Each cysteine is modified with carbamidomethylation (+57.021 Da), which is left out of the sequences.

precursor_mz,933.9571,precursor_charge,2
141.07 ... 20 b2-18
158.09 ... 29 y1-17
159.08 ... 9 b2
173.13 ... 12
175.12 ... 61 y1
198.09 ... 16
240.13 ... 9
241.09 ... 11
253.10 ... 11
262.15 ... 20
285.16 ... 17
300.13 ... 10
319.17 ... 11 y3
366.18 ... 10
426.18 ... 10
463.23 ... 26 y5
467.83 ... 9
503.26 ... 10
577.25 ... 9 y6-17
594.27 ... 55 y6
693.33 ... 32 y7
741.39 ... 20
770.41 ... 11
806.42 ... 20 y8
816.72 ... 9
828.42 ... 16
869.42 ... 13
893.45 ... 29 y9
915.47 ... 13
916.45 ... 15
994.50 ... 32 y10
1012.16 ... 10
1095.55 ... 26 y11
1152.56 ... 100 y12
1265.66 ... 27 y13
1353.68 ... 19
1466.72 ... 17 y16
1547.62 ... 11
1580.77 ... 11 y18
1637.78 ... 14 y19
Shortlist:
#1 GTAGGGGGSLGTTSLVMGSSGR, very high, 99%
Chemical formula: C73H127N25O30S; Mass error: +5.1 ppm; Intensity explained: 65%; Species: Chlamydomonas reinhardtii; Neutral mass: 1865.900 Da; Order not fixed by the main ion series: G1-T2, G7-S9, G18-S19, S20-G21

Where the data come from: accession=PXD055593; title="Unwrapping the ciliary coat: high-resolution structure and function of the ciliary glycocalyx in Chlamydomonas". Organism of origin: Chlamydomonas reinhardtii. Experimental condition: strain: M32; genotype: wild type; material: isolated cilia. Proteolysis: trypsin. Setup: Q Exactive HF, HCD.